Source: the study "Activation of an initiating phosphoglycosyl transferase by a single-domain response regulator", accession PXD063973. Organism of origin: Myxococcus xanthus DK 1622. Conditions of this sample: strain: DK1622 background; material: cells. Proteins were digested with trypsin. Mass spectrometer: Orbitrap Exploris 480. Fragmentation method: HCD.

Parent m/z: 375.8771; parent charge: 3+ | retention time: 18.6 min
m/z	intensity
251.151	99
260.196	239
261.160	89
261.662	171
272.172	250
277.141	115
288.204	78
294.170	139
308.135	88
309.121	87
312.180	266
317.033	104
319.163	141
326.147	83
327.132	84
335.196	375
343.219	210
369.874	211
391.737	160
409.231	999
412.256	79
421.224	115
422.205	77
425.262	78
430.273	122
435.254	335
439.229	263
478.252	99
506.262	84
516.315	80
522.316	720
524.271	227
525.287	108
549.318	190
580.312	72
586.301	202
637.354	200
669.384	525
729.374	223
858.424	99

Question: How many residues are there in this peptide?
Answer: Length: 10 residues.

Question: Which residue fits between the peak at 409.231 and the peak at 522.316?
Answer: The residue mass of leucine or isoleucine (L/I) is 113.084, which matches the gap of 113.085.

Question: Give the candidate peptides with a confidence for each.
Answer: QGASLFIHRP
Certainty: 99%

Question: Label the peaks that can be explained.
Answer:
251.151 → internal IH
261.160 → internal LF
261.662 → y4++
272.172 → y2
294.170 → internal HR
326.147 → b4-H2O
327.132 → b4-NH3
335.196 → y5++
369.874 → parent-H2O+++
391.737 → y6++
409.231 → y3
435.254 → y7++
439.229 → b5-H2O
522.316 → y4
586.301 → b6-H2O
669.384 → y5

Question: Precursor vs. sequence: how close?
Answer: Against the calculated m/z of 375.8770, the error is +0.3 ppm.

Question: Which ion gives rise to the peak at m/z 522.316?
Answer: The peak at m/z 522.316 belongs to y4, i.e. the last 4 residues (IHRP), charge 1+.